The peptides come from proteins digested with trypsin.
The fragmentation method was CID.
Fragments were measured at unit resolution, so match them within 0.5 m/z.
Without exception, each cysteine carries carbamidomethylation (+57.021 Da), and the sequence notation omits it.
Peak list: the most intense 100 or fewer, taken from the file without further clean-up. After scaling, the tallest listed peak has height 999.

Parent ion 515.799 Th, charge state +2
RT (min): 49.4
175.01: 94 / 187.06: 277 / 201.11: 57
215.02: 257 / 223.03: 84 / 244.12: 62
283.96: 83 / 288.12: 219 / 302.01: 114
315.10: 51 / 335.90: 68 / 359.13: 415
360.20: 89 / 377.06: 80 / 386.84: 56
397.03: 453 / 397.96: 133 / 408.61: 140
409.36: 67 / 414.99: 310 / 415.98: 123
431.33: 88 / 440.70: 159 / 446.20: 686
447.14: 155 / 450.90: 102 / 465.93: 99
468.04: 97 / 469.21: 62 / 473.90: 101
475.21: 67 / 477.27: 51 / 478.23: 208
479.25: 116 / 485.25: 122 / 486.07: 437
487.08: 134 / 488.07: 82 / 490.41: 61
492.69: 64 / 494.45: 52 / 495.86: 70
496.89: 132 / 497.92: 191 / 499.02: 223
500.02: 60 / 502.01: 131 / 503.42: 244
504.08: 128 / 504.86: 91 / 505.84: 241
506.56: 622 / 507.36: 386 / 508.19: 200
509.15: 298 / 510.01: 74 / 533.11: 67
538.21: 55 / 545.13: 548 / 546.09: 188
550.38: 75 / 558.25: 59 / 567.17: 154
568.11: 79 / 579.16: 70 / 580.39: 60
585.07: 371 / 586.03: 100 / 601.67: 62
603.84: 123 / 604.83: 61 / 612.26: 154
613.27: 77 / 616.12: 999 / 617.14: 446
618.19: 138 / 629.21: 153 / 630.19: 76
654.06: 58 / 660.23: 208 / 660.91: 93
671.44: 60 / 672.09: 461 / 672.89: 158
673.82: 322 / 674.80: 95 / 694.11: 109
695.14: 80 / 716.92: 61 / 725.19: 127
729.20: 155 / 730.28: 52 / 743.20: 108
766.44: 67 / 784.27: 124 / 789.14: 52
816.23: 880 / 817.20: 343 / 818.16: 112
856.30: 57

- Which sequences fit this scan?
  {"DVSIAVSALR": "99%"}

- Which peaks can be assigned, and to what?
  y1 175.01, a2 187.06, b2 215.02, b3-18 283.96, y2 288.12, b3 302.01, y3 359.13, y3 isotope 360.20, b4-18 397.03, b4-18 isotope 397.96, y8^2+ 408.61, b4 414.99, y4 446.20, y4 isotope 447.14, b5-18 468.04, b5 486.07, b5 isotope 487.08, precursor-18^2+ 506.56, y5 545.13, y5 isotope 546.09, b6-18 567.17, b6 585.07, b6 isotope 586.03, y6 616.12, y6 isotope 617.14, b7-18 654.06, b7 672.09, b7 isotope 672.89, b8-18 725.19, y7 729.20, y7 isotope 730.28, b8 743.20, y8 816.23, y8 isotope 817.20, b9 856.30

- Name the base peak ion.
  You are looking at y6 at m/z 616.12, which corresponds to the last 6 residues (AVSALR), charge 1+.